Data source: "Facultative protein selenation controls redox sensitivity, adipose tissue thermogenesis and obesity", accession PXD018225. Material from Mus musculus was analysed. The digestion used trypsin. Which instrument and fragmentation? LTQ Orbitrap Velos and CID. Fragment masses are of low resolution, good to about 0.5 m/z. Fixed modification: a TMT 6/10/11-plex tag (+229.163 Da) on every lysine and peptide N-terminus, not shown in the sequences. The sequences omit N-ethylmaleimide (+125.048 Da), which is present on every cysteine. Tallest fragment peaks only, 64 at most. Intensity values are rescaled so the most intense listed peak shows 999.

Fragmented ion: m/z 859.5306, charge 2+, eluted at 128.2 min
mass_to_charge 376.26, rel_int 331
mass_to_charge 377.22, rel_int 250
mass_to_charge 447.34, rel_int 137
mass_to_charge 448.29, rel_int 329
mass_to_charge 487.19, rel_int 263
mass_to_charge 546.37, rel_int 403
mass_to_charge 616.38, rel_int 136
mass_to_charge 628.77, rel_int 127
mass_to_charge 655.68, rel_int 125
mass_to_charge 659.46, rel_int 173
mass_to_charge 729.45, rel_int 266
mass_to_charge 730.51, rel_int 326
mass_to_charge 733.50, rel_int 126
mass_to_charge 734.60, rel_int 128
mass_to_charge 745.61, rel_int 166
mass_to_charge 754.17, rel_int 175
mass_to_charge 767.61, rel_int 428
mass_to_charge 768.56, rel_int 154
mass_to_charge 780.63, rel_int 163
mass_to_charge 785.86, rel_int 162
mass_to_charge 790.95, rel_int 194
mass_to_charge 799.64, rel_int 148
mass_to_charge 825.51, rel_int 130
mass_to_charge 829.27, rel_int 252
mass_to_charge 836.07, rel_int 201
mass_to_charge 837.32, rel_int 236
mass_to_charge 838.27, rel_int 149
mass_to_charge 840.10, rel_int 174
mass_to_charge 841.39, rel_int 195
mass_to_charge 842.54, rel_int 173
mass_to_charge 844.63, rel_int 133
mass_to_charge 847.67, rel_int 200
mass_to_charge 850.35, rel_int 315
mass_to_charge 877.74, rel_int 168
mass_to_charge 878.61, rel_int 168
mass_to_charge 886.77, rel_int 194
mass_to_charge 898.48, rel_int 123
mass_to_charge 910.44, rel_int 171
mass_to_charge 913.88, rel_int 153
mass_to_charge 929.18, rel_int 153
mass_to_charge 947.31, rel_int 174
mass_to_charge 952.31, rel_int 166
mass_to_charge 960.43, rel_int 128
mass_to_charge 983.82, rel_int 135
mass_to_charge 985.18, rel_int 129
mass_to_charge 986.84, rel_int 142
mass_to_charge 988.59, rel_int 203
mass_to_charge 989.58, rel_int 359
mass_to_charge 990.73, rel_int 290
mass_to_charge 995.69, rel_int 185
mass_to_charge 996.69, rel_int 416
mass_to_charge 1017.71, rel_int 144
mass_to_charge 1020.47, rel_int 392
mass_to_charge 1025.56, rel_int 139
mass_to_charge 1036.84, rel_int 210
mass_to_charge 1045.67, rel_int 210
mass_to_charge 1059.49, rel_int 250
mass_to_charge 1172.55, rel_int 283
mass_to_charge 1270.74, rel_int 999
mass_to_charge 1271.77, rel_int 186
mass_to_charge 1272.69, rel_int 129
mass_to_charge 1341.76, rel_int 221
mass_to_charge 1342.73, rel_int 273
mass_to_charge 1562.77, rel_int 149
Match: FAPAIMQALGIK
Est. probability: 99%
PTMs: only the fixed ones
Formula: C75[13C]8H138N16[15N]2O18S
Calculated monoisotopic mass: 1717.0366 Da
Bonds covered: 8 of 11
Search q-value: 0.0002
Protein: Threonine synthase-like 1 (Thnsl1, Q8BH55)
Protein's organism: Mus musculus
Residues whose order the peaks leave open: P3-A4, M6-Q7, G10-I11
Peak annotations:
mass_to_charge 376.26, rel_int 331, annotation y1
mass_to_charge 377.22, rel_int 250, annotation b1
mass_to_charge 447.34, rel_int 137, annotation n/a
mass_to_charge 448.29, rel_int 329, annotation b2
mass_to_charge 487.19, rel_int 263, annotation n/a
mass_to_charge 546.37, rel_int 403, annotation y3
mass_to_charge 616.38, rel_int 136, annotation b4
mass_to_charge 628.77, rel_int 127, annotation n/a
mass_to_charge 655.68, rel_int 125, annotation n/a
mass_to_charge 659.46, rel_int 173, annotation y4
mass_to_charge 729.45, rel_int 266, annotation b5
mass_to_charge 730.51, rel_int 326, annotation y5
mass_to_charge 733.50, rel_int 126, annotation n/a
mass_to_charge 734.60, rel_int 128, annotation n/a
mass_to_charge 745.61, rel_int 166, annotation n/a
mass_to_charge 754.17, rel_int 175, annotation n/a
mass_to_charge 767.61, rel_int 428, annotation n/a
mass_to_charge 768.56, rel_int 154, annotation n/a
mass_to_charge 780.63, rel_int 163, annotation n/a
mass_to_charge 785.86, rel_int 162, annotation n/a
mass_to_charge 790.95, rel_int 194, annotation n/a
mass_to_charge 799.64, rel_int 148, annotation n/a
mass_to_charge 825.51, rel_int 130, annotation n/a
mass_to_charge 829.27, rel_int 252, annotation n/a
mass_to_charge 836.07, rel_int 201, annotation n/a
mass_to_charge 837.32, rel_int 236, annotation n/a
mass_to_charge 838.27, rel_int 149, annotation n/a
mass_to_charge 840.10, rel_int 174, annotation n/a
mass_to_charge 841.39, rel_int 195, annotation n/a
mass_to_charge 842.54, rel_int 173, annotation n/a
mass_to_charge 844.63, rel_int 133, annotation n/a
mass_to_charge 847.67, rel_int 200, annotation n/a
mass_to_charge 850.35, rel_int 315, annotation prec-H2O²⁺
mass_to_charge 877.74, rel_int 168, annotation n/a
mass_to_charge 878.61, rel_int 168, annotation n/a
mass_to_charge 886.77, rel_int 194, annotation n/a
mass_to_charge 898.48, rel_int 123, annotation n/a
mass_to_charge 910.44, rel_int 171, annotation n/a
mass_to_charge 913.88, rel_int 153, annotation n/a
mass_to_charge 929.18, rel_int 153, annotation n/a
mass_to_charge 947.31, rel_int 174, annotation n/a
mass_to_charge 952.31, rel_int 166, annotation n/a
mass_to_charge 960.43, rel_int 128, annotation n/a
mass_to_charge 983.82, rel_int 135, annotation n/a
mass_to_charge 985.18, rel_int 129, annotation n/a
mass_to_charge 986.84, rel_int 142, annotation n/a
mass_to_charge 988.59, rel_int 203, annotation b7
mass_to_charge 989.58, rel_int 359, annotation y7
mass_to_charge 990.73, rel_int 290, annotation y7 13C
mass_to_charge 995.69, rel_int 185, annotation n/a
mass_to_charge 996.69, rel_int 416, annotation n/a
mass_to_charge 1017.71, rel_int 144, annotation n/a
mass_to_charge 1020.47, rel_int 392, annotation n/a
mass_to_charge 1025.56, rel_int 139, annotation n/a
mass_to_charge 1036.84, rel_int 210, annotation n/a
mass_to_charge 1045.67, rel_int 210, annotation n/a
mass_to_charge 1059.49, rel_int 250, annotation b8
mass_to_charge 1172.55, rel_int 283, annotation b9
mass_to_charge 1270.74, rel_int 999, annotation y10
mass_to_charge 1271.77, rel_int 186, annotation y10 13C
mass_to_charge 1272.69, rel_int 129, annotation n/a
mass_to_charge 1341.76, rel_int 221, annotation y11
mass_to_charge 1342.73, rel_int 273, annotation b11
mass_to_charge 1562.77, rel_int 149, annotation n/a